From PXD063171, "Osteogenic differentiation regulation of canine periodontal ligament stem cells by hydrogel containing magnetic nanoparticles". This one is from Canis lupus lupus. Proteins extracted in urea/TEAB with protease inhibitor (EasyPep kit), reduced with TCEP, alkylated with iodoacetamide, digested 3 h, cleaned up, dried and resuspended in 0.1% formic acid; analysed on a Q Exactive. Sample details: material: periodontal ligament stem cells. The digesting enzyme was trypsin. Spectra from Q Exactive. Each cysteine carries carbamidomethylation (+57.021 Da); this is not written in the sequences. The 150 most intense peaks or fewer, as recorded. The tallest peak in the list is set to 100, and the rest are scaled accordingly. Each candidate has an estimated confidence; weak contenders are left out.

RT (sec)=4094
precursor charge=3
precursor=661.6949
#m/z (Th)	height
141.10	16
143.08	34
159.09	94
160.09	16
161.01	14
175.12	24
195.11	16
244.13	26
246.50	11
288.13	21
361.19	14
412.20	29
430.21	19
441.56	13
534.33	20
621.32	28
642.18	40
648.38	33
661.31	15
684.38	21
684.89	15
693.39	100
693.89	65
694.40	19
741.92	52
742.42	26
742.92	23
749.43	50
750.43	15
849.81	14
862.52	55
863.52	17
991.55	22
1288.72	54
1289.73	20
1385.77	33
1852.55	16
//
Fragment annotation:
175.12,y1+
534.33,y4+
648.38,y5+
749.43,y6+
862.52,y7+
991.55,y8+
1288.72,y11+
1385.77,y12+
693.39,y12++
741.92,y13++
143.08,b1+
244.13,b2+
430.21,b3+
684.38,y12-H2O++
412.20,b3-H2O+
195.11,PP internal
288.13,TW internal
621.32,PPPSIE internal
159.09,Imm-W
160.09,Imm-W isotope
693.89,y12++ isotope
694.40,y12++ 2nd isotope
742.42,y13++ isotope
742.92,y13++ 2nd isotope
750.43,y6+ isotope
863.52,y7+ isotope
1289.73,y11+ isotope
Rank 1: [Carbamyl]-VTWAPPPSIELTNFLVR 0.75; alternatively something unlisted 0.25